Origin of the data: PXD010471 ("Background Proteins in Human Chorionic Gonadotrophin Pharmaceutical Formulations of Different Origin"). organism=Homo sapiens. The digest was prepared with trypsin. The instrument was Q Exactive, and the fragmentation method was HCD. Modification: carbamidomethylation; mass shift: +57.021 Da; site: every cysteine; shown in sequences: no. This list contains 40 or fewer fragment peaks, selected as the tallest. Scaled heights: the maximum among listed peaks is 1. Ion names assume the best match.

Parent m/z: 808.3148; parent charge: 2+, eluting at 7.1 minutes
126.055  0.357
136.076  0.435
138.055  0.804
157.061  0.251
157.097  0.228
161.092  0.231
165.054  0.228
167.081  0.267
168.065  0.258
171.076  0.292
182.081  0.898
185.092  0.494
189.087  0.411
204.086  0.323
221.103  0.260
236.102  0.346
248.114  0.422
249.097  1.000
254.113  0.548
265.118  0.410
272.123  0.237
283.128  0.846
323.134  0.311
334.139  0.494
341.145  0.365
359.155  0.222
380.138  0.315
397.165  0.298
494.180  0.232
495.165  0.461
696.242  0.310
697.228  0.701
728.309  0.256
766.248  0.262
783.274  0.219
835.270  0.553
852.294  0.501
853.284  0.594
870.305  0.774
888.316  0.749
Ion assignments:
* 182.081 = y1
* 283.128 = y2
* 728.309 = y7
* 397.165 = b3
* 888.316 = b8
* 265.118 = y2-H2O
* 248.114 = b2-H2O
* 249.097 = b2-NH3
* 380.138 = b3-NH3
* 494.180 = b4-H2O
* 495.165 = b4-NH3
* 696.242 = b6-H2O
* 697.228 = b6-NH3
* 783.274 = b7-H2O
* 870.305 = b8-H2O
* 157.097 = SP-CO internal
* 161.092 = ST-CO internal
* 167.081 = SP-H2O internal
* 171.076 = ST-H2O internal
* 185.092 = SP internal
* 189.087 = ST internal
* 254.113 = SSP-H2O internal
* 272.123 = SSP internal
* 359.155 = SSPS internal
* 136.076 = immonium Y
Suggested sequence: QHMDSDSSPSSSSTY
Reliability: 90%
Chemical formula: C63H94N18O30S; Precursor mass error: +2.9 ppm; Bond coverage: 4 of 14; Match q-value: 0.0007; From protein: Ribonuclease pancreatic (RNASE1, P07998); Neutral mass: 1614.615 Da; Residues the ladder does not order: Q1-M3, D4-S8, P9-S13